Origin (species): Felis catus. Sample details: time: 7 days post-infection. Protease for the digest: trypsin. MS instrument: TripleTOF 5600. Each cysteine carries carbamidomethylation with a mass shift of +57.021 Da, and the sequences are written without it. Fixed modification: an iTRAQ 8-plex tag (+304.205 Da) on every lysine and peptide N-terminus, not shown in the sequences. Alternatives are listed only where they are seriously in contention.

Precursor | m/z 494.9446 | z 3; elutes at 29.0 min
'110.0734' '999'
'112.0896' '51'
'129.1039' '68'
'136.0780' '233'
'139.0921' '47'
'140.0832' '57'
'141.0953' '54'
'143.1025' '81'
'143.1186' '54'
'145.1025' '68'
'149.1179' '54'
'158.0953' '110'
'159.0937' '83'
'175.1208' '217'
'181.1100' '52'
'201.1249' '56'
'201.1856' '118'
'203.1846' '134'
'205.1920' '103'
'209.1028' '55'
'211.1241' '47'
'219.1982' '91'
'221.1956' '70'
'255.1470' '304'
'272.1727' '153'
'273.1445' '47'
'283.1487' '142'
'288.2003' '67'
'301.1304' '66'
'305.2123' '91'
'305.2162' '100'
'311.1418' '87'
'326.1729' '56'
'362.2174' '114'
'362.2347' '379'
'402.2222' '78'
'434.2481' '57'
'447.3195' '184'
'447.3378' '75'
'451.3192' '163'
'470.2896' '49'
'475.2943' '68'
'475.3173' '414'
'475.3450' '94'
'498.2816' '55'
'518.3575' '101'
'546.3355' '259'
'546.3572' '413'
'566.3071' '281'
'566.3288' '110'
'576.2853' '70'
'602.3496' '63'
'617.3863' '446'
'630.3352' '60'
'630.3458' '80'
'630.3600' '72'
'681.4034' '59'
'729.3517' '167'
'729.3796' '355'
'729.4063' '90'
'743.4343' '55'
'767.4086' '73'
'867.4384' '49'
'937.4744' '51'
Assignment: GLAAHYFFPR
Conf.: firm
Elemental formula: C65[13C]7H103N18[15N]O15 | Share of listed intensity explained: 58% | Backbone bonds with an ion: 8 of 9 | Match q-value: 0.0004 | Measured neutral mass: 1481.812 Da
What each peak is:
* 175.1208 = y1
* 272.1727 = y2
* 566.3071 = y4
* 729.3796 = y5
* 937.4744 = y7
* 362.2347 = b1
* 475.3173 = b2
* 546.3572 = b3
* 617.3863 = b4
* 158.0953 = y1-NH3
* 255.1470 = y2-NH3
* 447.3195 = a2
* 518.3575 = a3
* 181.1100 = internal AH-CO
* 209.1028 = internal AH
* 301.1304 = internal HY
* 311.1418 = internal YF
* 110.0734 = imm H
* 136.0780 = imm Y
* 305.2123 = tag ion